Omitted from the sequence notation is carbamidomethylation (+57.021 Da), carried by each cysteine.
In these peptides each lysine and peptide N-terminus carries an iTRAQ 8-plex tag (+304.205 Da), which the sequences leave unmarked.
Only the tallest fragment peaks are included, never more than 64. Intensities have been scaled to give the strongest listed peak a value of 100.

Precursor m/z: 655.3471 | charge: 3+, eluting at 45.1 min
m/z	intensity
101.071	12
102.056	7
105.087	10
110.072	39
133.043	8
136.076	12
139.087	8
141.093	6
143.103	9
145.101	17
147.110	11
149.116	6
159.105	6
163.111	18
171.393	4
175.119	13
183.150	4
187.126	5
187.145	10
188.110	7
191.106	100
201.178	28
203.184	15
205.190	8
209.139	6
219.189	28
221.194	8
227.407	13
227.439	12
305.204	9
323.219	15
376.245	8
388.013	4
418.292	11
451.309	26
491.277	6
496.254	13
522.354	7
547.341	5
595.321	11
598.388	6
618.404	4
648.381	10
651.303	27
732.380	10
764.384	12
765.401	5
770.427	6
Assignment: ACDLVQQLHVAYSR (prob. 99%)
Mods: only the fixed ones
Mass error: -2.9 ppm
Explained intensity: 27%
Cleavages seen: 8 of 13
Taxon: Capra hircus
Fragment annotation: 175.119 = y1 +R; 496.254 = y4 +AYS; 595.321 = y5 +V; 732.380 = y6 +H; 376.245 = b1 +A; 651.303 = b3 +CD; 764.384 = b4 +L; 770.427 = b11^2; 101.071 = imm(Q); 110.072 = imm(H); 133.043 = imm(C(cam)); 136.076 = imm(Y)

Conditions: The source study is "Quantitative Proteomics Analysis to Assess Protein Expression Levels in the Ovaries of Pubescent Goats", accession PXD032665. Taxonomy: Capra hircus. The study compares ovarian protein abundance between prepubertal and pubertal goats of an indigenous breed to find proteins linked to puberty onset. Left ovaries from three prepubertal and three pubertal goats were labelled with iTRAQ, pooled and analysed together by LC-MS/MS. Experimental condition: strain: Anhui white goat; material: ovary; itraq mix: prepubertal and pubertal ovaries. The protein sample was treated with trypsin for digestion. Measured on Q Exactive HF.